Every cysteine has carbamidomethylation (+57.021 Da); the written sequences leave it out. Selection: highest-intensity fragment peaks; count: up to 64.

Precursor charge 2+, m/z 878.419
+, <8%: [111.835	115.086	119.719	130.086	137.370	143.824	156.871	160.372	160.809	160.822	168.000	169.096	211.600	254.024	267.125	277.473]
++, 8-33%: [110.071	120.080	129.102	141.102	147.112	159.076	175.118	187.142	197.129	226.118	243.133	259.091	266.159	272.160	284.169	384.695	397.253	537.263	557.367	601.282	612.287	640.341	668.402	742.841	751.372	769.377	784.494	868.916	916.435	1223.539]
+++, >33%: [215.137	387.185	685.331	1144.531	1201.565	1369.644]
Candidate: TGLDPAGPMFEGADIHK 99%
Mods: none
Chemical formula: C77H118N20O25S
Matched intensity: 67%
Protein: Endothelial lipase (LIPG, Q9Y5X9)
Precursor neutral mass: 1754.823 Da
Peak annotations: 147.112 -> y(1), 284.169 -> y(2), 397.253 -> y(3), 640.341 -> y(6), 769.377 -> y(7), 916.435 -> y(8), 1144.531 -> y(10), 1201.565 -> y(11), 601.282 -> y(11)++, 1369.644 -> y(13), 685.331 -> y(13)++, 742.841 -> y(14)++, 159.076 -> b(2), 272.160 -> b(3), 387.185 -> b(4), 612.287 -> b(7), 129.102 -> y(1)-H2O, 130.086 -> y(1)-NH3, 266.159 -> y(2)-H2O, 751.372 -> y(7)-H2O, 537.263 -> b(6)-H2O, 141.102 -> internal PA-CO, 169.096 -> internal PA, 226.118 -> internal PAG, 110.071 -> imm H, 120.080 -> imm F

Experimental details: Species: Homo sapiens. MS/MS fragmentation: HCD.